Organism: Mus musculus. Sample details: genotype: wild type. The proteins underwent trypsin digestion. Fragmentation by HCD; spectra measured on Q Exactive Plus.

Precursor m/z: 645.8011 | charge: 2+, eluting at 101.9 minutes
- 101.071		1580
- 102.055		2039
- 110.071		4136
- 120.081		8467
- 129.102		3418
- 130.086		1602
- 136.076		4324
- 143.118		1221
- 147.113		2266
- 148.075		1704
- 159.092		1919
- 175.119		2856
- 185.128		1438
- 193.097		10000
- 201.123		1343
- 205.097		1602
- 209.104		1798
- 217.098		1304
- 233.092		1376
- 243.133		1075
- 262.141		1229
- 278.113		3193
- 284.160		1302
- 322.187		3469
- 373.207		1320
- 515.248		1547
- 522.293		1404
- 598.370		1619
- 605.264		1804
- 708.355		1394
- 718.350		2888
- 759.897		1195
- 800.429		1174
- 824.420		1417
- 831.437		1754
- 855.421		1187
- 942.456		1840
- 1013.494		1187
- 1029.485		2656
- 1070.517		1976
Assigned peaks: 147.113 = y1, 262.141 = y2, 522.293 = y4, 708.355 = y6, 855.421 = y7, 942.456 = y8, 1013.494 = y9, 1070.517 = y10, 278.113 = b2, 129.102 = y1-H2O, 130.086 = y1-NH3, 193.097 = a1, 205.097 = internal FG, 102.055 = imm. E, 120.081 = imm. F, 136.076 = imm. Y
Leading candidate: [Carbamidomethyl]-YGASFGEFIDK [very likely, 85%]
Modified residues: carbamidomethylation on the N-terminus; Intensity explained: 52%; Bond coverage: 8 of 10; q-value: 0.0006; Protein's organism: Mus musculus; Residues whose order the peaks leave open: G6-E7, F8-I9